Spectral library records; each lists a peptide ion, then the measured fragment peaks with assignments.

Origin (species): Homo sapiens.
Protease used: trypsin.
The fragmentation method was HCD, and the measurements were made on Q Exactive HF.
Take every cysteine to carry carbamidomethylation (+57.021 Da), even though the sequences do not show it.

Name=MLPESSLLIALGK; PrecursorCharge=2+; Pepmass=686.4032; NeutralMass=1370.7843
129.102, 15 y1-18
136.076, 17
147.113, 10 y1
172.115, 27
199.108, 51 internal PE-28
204.134, 35 y2
217.137, 100 a2
227.103, 56 internal PE
245.132, 17 b2
314.134, 17 internal PES
317.218, 19 y3
355.069, 8
357.067, 8
359.028, 18
361.025, 19
388.255, 29 y4
431.086, 15
474.256, 18
496.287, 10
497.271, 9
501.339, 18 y5
514.250, 9 internal PESSL
555.331, 21 y11-18^2+
561.287, 15
564.337, 88 y11^2+
614.424, 17 y6
627.334, 21 internal PESSLL
674.371, 10
680.371, 7
727.508, 8 y7
740.419, 10
793.451, 9
811.456, 14
814.538, 13 y8
901.571, 71 y9
922.498, 7
950.519, 10
993.536, 16
1030.614, 34 y10
1127.667, 44 y11
Certainty: 99%

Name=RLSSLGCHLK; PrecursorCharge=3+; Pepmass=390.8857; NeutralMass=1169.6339
120.081, 6
129.066, 6
129.102, 26 y1-18
130.086, 15 y1-17
133.043, 4 imm C(cam)
136.076, 24
147.113, 19 y1
149.023, 100
167.034, 16
175.119, 12
183.149, 5
185.165, 6
186.124, 4
207.113, 6
223.155, 4
246.098, 5
251.150, 9
260.197, 5 y2
270.193, 5 b2
290.146, 6
298.096, 4
307.657, 6 y5^2+
339.214, 7 b3-18
346.186, 5
355.070, 9
355.118, 19 internal GCH
357.224, 8 b3
397.256, 9 y3
414.246, 9
416.261, 18 a4
426.246, 16 b4-18
444.257, 62 b4
468.202, 10 internal LGCH
529.345, 4
557.285, 7 y4
571.321, 4
614.308, 35 y5
667.327, 5
675.342, 5
774.393, 4 b7
Certainty: 99%

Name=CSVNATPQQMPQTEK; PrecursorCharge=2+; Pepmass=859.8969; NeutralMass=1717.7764
133.043, 10 a1
147.113, 6 y1
157.061, 6
186.088, 5 internal NA
214.118, 4 internal VN
220.075, 9 a2
226.119, 8 internal PQ
230.059, 15 b2-18
248.070, 23 b2
304.013, 5
327.166, 7 internal TPQ
329.128, 33 b3-18
347.138, 15 b3
354.177, 15 internal PQQ
377.203, 12 y3
422.239, 4
455.224, 6 internal TPQQ
456.210, 6 internal PQTE
461.181, 7 b4
485.218, 9 internal PQQM
514.209, 4 b5-18
515.191, 8 b5-17
532.218, 14 b5
543.766, 5 y9^2+
584.303, 7 y5-18
588.244, 6
598.230, 4
602.314, 89 y5
615.255, 9 b6-18
616.239, 5 b6-17
633.265, 7 b6
702.323, 16
710.326, 4 internal PQQMPQ
733.354, 18 y6
844.387, 6 y7-17
1069.505, 6 y9-17
1086.524, 100 y9
1187.572, 23 y10
1258.609, 10 y11
1372.650, 11 y12
Certainty: 99%

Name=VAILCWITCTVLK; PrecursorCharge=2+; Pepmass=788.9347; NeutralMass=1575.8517
120.081, 51
129.102, 54 y1-18
130.087, 26 y1-17
136.076, 51
143.118, 18 a2
147.113, 52 y1
157.097, 16
159.092, 29 imm W
171.113, 63 b2
175.119, 22
178.054, 17
185.165, 91
195.112, 17
199.181, 18
201.124, 17
205.977, 100
210.025, 45
213.160, 46
216.098, 17
227.176, 25
231.113, 24
249.123, 22
284.197, 41 b3
304.022, 48
389.182, 19
447.255, 16
620.344, 24 y5
676.821, 22
700.314, 18
721.391, 44 y6
746.950, 27
777.385, 20
779.989, 58
834.475, 56 y7
1020.552, 55 y8
1076.934, 17
1180.580, 44 y9
1293.673, 22 y10
1294.668, 24 y10 M+1
1500.111, 20
Certainty: 99%

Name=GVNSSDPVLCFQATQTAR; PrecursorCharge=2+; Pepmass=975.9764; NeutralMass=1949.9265
129.102, 21 a2
157.061, 6
157.097, 13 b2
169.134, 10 internal PV-28
175.119, 15 y1
178.053, 33
197.128, 12 internal PV
199.180, 6
202.082, 20 internal NS
210.025, 44
226.118, 5
246.156, 6 y2
271.140, 13 b3
304.006, 13
310.212, 6 internal PVL
313.150, 9
347.204, 9 y3
358.172, 8 b4
386.130, 13
387.115, 5
404.141, 21 internal NSSD
447.256, 6
475.261, 10 y4
542.219, 10 b6-18
543.205, 7 b6-17
560.230, 7 b6
576.310, 18 y5
647.347, 23 y6
696.362, 16 y12^2+
756.349, 10 b8
775.405, 22 y7
869.437, 6 b9
913.493, 5
922.472, 36 y8
1082.503, 70 y9
1195.588, 57 y10
1294.651, 7 y11
1391.709, 100 y12
1506.737, 15 y13
1593.761, 9 y14
Certainty: 99%